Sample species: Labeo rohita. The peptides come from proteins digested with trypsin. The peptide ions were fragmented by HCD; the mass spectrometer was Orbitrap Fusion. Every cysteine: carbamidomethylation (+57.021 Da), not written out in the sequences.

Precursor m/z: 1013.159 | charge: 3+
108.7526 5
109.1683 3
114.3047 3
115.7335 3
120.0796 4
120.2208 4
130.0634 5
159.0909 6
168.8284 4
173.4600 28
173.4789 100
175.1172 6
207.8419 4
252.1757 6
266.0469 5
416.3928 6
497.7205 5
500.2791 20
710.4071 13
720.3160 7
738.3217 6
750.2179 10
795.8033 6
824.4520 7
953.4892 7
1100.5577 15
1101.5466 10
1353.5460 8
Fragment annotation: imm F (120.08); imm W (159.09); y1 (175.12); y4 (500.28); y6 (710.41); b7-H2O (720.32); b7 (738.32); y7 (824.45); y8 (953.49); y9 (1100.56); b13 (1353.55)
Top hit: YDGSLTTPGCTEAVVWTVFENPIPLDR (90%)
Bond coverage: 8 of 26
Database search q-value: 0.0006
Observed mass: 3036.455 Da